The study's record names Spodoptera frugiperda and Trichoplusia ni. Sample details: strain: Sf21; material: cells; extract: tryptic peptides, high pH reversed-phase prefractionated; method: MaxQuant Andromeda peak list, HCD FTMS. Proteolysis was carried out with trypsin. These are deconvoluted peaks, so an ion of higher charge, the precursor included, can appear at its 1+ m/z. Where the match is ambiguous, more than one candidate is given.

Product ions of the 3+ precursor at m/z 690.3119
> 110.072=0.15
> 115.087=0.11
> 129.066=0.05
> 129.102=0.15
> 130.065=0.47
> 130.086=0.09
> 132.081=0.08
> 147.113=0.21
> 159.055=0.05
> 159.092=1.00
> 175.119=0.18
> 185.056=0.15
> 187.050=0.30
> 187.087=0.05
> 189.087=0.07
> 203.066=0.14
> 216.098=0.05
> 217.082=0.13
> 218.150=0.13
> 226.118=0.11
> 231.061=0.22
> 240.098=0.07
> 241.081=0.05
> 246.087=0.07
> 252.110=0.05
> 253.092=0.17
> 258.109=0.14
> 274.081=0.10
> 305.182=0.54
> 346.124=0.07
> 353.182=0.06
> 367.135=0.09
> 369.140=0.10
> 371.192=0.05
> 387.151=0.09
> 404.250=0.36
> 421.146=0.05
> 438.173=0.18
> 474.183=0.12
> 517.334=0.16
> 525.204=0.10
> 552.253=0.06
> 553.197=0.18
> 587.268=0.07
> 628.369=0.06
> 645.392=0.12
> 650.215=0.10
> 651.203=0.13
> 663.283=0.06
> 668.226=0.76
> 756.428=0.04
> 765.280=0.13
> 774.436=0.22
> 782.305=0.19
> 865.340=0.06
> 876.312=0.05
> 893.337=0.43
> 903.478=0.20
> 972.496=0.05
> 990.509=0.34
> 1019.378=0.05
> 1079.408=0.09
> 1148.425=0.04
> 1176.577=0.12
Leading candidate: DDANHDPQWSEEQIVSAK
Posterior probability: 0.99
Modifications: none | Residues the ladder does not order: A3-H5
Fragment ions: {"y1+ +K": 147.11, "y2+ +A": 218.15, "y3+ +S": 305.18, "y4+ +V": 404.25, "y5+ +I": 517.33, "y6+ +Q": 645.39, "y7+ +E": 774.44, "y8+ +E": 903.48, "y9+ +S": 990.51, "b2+ +DD": 231.06, "b5+ +ANH": 553.20, "b6+ +D": 668.23, "b7+ +P": 765.28, "b8+ +Q": 893.34, "b9+ +W": 1079.41, "y1-H2O+": 129.10, "y1-NH3+": 130.09, "y6-NH3+": 628.37, "y7-H2O+": 756.43, "y9-H2O+": 972.50, "b6-H2O+": 650.22, "b6-NH3+": 651.20, "b8-NH3+": 876.31, "a2+": 203.07, "a5+": 525.20, "a8+": 865.34, "internal-SE-CO": 189.09, "internal-SE": 217.08, "internal-PQ": 226.12, "internal-EQ-H2O": 240.10, "internal-NH": 252.11, "internal-HD": 253.09, "internal-EQ": 258.11, "internal-SEE": 346.12, "internal-EQI-H2O": 353.18, "internal-NHD": 367.14, "internal-EEQ-H2O": 369.14, "internal-EQI": 371.19, "internal-EEQ": 387.15, "internal-DANH": 438.17, "internal-SEEQ": 474.18, "imm. H": 110.07, "imm. W": 159.09}